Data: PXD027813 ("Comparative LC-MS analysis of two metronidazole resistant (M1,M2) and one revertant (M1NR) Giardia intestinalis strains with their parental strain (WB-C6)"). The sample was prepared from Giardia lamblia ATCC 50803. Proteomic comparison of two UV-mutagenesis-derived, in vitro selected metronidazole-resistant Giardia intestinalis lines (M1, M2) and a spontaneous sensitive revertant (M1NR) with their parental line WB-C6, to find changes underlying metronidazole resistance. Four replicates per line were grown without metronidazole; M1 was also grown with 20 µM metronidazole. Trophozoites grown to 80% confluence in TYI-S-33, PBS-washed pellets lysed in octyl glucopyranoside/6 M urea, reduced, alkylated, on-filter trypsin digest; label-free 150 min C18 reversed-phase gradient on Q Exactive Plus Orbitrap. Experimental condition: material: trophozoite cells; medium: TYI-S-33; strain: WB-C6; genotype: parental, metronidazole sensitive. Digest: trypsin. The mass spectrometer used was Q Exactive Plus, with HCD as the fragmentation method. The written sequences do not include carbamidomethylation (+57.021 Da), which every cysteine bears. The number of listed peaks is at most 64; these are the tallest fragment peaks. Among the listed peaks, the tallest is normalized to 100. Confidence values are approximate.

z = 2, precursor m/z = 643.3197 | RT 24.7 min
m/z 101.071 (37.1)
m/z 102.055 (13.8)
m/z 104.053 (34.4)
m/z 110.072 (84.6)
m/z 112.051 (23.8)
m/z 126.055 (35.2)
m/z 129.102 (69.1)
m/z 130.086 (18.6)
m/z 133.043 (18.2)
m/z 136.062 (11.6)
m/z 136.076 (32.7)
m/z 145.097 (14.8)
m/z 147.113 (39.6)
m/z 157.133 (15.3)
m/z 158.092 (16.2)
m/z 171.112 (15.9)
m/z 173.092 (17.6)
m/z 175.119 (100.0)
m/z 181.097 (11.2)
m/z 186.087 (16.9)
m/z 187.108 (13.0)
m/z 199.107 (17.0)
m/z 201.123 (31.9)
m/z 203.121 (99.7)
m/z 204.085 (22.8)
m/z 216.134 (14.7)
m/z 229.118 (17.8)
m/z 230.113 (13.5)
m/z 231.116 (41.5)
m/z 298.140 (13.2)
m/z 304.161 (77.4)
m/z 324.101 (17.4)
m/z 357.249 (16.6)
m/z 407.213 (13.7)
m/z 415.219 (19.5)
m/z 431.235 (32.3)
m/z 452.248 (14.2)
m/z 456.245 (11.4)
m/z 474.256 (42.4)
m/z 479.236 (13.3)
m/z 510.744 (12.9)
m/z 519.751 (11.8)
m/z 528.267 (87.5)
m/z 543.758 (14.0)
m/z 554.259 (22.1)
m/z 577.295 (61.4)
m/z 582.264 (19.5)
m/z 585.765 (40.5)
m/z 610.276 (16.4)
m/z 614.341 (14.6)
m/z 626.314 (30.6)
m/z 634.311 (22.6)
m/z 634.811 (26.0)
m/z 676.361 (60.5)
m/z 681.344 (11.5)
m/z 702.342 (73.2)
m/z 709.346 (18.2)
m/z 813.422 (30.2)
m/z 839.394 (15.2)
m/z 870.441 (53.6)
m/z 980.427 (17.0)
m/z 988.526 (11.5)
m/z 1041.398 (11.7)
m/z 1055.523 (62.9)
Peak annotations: y1 175.12, y5 577.30, y6 676.36, y7 813.42, y7^2 407.21, y8 870.44, y10 1055.52, y10^2 528.27, b2 231.12, b6 610.28, b7 709.35, y1-NH3 158.09, y10-NH3^2 519.75, a2 203.12, parent-H2O^2 634.31, parent-NH3^2 634.81, int(GQ) 186.09, int(VS) 187.11, int(SI) 201.12, int(ID) 229.12, imm(Q) 101.07, imm(M) 104.05, imm(H) 110.07
Ranked matches:
1. MVGQGHVSSIDR	99%
Theoretical neutral mass: 1284.6245 Da
Precursor error: +0.3 ppm
Matched intensity: 50%
Species: Giardia intestinalis
Neutral mass: 1284.625 Da
Stretches of unproven order: M1-V2, G3-Q4, S8-D11